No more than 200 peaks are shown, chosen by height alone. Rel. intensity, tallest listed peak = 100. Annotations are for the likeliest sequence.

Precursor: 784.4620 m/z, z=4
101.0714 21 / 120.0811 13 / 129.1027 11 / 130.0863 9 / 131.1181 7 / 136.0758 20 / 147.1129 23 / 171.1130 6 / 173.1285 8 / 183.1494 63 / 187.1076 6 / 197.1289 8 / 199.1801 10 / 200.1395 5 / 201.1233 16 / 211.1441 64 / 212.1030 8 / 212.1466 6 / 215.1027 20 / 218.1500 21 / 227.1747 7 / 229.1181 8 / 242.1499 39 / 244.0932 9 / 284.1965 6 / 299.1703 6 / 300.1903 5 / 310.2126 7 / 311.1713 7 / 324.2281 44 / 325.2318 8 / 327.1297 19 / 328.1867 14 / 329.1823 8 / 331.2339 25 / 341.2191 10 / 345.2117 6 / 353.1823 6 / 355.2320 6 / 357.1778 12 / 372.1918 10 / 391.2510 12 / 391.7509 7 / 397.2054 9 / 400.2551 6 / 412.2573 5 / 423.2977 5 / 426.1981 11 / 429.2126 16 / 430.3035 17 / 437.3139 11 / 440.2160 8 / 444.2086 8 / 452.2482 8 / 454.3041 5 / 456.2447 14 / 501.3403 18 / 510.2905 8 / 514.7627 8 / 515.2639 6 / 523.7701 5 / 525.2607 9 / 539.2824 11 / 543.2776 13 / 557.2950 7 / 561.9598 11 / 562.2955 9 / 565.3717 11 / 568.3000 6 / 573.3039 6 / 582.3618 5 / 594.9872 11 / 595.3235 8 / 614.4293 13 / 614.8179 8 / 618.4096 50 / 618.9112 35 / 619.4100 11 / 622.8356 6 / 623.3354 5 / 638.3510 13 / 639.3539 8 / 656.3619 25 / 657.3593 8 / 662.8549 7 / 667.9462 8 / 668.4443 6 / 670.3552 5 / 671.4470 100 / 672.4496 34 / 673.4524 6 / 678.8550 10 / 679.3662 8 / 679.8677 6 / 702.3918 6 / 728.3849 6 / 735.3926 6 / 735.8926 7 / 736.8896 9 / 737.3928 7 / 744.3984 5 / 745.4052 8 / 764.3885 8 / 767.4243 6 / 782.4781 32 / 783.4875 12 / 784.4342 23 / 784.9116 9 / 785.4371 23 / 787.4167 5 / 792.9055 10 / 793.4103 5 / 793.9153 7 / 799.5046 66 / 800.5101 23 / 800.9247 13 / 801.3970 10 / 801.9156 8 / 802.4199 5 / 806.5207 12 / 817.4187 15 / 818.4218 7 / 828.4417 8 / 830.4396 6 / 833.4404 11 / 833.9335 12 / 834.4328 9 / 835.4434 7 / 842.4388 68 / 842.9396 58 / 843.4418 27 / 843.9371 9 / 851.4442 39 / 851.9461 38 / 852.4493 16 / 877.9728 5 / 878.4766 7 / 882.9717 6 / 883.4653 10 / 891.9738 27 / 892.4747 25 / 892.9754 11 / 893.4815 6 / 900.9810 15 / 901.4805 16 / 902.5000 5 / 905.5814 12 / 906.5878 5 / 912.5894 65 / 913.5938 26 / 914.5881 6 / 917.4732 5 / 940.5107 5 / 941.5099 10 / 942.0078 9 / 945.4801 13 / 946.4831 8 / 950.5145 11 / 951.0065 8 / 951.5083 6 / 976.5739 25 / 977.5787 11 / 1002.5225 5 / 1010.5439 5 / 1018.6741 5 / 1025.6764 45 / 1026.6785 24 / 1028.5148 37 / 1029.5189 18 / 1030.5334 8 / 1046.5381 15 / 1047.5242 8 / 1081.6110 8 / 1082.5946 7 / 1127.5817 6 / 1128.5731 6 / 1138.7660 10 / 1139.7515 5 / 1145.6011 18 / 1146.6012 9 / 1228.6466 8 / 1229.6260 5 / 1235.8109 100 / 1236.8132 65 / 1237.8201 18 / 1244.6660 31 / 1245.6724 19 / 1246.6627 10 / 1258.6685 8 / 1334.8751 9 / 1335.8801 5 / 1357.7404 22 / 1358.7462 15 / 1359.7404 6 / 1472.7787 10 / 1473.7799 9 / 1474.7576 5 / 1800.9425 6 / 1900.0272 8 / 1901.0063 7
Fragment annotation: {"147.1129": "y1", "218.1500": "y2", "331.2339": "y3", "430.3035": "y4", "501.3403": "y5", "614.4293": "y6", "671.4470": "y7", "799.5046": "y8", "400.2551": "y8^2", "912.5894": "y9", "1025.6764": "y10", "1138.7660": "y11", "1235.8109": "y12", "618.4096": "y12^2", "1334.8751": "y13", "667.9462": "y13^2", "215.1027": "b2", "328.1867": "b3", "456.2447": "b4", "543.2776": "b5", "656.3619": "b6", "1081.6110": "b10", "1244.6660": "b11", "622.8356": "b11^2", "1357.7404": "b12", "1472.7787": "b13", "736.8896": "b13^2", "800.9247": "b14^2", "851.4442": "b15^2", "1800.9425": "b16", "900.9810": "b16^2", "1900.0272": "b17", "950.5145": "b17^2", "129.1027": "y1-H2O", "130.0863": "y1-NH3", "200.1395": "y2-H2O", "201.1233": "y2-NH3", "782.4781": "y8-NH3", "638.3510": "b6-H2O", "728.3849": "b13-NH3^2", "842.4388": "b15-H2O^2", "891.9738": "b16-H2O^2", "941.5099": "b17-H2O^2", "187.1076": "a2", "300.1903": "a3", "171.1130": "int. GL", "183.1494": "int. LP-CO", "197.1289": "int. VP", "199.1801": "int. IL-CO", "211.1441": "int. LP", "227.1747": "int. IL", "229.1181": "int. DL", "242.1499": "int. LQ", "244.0932": "int. DQ", "284.1965": "int. LAV", "299.1703": "int. LQG", "310.2126": "int. VPI", "311.1713": "int. LQS-H2O", "324.2281": "int. PIL", "329.1823": "int. LQS", "341.2191": "int. GLAV", "355.2320": "int. LLQ", "357.1778": "int. DLQ", "412.2573": "int. LLQG", "423.2977": "int. VPIL", "437.3139": "int. PILL", "444.2086": "int. DLQS", "565.3717": "int. PILLQ", "702.3918": "int. PTRAYL", "101.0714": "Imm-Q", "136.0758": "Imm-Y", "212.1466": "int. LP 13C", "325.2318": "int. PIL 13C", "618.9112": "y12^2 13C", "619.4100": "y12^2 13C2", "623.3354": "b11^2 13C", "639.3539": "b6-H2O 13C", "657.3593": "b6 13C", "668.4443": "y13^2 13C", "672.4496": "y7 13C", "673.4524": "y7 13C2", "737.3928": "b13^2 13C", "783.4875": "y8-NH3 13C", "800.5101": "y8 13C", "842.9396": "b15-H2O^2 13C", "843.4418": "b15-H2O^2 13C2", "843.9371": "b15-H2O^2 13C3", "851.9461": "b15^2 13C", "852.4493": "b15^2 13C2", "892.4747": "b16-H2O^2 13C", "892.9754": "b16-H2O^2 13C2", "893.4815": "b16-H2O^2 13C3", "901.4805": "b16^2 13C", "913.5938": "y9 13C", "942.0078": "b17-H2O^2 13C", "1026.6785": "y10 13C", "1236.8132": "y12 13C", "1237.8201": "y12 13C2", "1245.6724": "b11 13C", "1335.8801": "y13 13C", "1358.7462": "b12 13C", "1359.7404": "b12 13C2", "1473.7799": "b13 13C"}
ID: VDLQSLPTRAYLDQTVVPILLQGLAVLAK [0.99]
Chemical formula: C144H244N36O41; Calculated monoisotopic mass: 3133.8115 Da; Share of listed intensity explained: 70%; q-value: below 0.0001; Protein's organism: Mus musculus; Measured neutral mass: 3133.819 Da; Stretches of unproven order: V1-D2, P7-A10

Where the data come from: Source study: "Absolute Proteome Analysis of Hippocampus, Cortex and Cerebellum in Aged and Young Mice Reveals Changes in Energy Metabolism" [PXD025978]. Source species: Mus musculus. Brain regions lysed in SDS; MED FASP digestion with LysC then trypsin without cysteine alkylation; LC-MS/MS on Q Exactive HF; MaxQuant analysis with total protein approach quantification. The sample: strain: C57BL/10J; extract: SDS lysate, MED FASP LysC and trypsin digest. Digestion: trypsin. The instrument in this experiment was Q Exactive HF; ions were fragmented by HCD.